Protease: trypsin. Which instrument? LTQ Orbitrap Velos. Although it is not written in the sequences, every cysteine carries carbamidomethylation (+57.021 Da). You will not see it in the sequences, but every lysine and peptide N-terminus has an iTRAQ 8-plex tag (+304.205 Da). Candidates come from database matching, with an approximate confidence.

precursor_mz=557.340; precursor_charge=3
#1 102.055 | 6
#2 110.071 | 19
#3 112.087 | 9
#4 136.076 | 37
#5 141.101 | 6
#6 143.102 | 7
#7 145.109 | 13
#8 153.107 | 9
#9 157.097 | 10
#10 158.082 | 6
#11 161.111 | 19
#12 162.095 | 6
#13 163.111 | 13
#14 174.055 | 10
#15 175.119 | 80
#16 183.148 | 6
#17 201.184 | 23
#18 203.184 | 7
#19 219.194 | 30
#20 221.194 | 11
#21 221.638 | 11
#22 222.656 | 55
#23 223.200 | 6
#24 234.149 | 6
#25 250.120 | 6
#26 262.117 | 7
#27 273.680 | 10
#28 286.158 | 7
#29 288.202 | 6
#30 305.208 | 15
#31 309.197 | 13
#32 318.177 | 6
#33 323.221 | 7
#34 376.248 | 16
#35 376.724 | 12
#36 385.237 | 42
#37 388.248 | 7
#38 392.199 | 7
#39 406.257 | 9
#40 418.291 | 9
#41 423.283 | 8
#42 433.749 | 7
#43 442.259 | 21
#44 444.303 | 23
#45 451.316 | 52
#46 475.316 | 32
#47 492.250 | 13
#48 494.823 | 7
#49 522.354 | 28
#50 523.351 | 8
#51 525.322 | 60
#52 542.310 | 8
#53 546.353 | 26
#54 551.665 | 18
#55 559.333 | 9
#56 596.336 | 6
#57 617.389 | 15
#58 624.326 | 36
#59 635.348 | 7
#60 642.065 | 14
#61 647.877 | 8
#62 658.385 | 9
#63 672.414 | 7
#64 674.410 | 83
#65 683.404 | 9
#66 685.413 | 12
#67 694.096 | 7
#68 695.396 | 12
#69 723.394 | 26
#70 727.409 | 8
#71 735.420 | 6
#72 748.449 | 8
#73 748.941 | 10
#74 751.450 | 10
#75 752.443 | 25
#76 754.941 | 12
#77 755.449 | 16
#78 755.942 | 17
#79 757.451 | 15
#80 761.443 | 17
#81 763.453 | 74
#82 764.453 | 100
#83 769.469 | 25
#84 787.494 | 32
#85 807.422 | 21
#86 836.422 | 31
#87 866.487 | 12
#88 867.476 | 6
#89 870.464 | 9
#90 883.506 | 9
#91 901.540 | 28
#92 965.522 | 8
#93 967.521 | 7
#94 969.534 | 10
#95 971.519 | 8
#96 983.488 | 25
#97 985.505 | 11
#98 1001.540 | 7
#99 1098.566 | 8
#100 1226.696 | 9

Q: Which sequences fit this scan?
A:
1. AVAAGLNPLDLRR [high, 99%]

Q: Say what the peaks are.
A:
- 175.119: y1
- 444.303: y3
- 222.656: y3^2
- 559.333: y4
- 672.414: y5
- 769.469: y6
- 385.237: y6^2
- 883.506: y7
- 442.259: y7^2
- 647.877: y12^2
- 376.248: b1
- 475.316: b2
- 546.353: b3
- 617.389: b4
- 674.410: b5
- 787.494: b6
- 901.540: b7
- 1226.696: b10
- 748.449: b12^2
- 542.310: y4-17
- 751.450: y6-18
- 752.443: y6-17
- 376.724: y6-17^2
- 866.487: y7-17
- 433.749: y7-17^2
- 551.665: precursor-17^3
- 112.087: imm. R-17

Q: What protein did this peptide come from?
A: Mitochondria-targeted chaperonin (CPN60_1, B7FQ72), residues 130 to 142.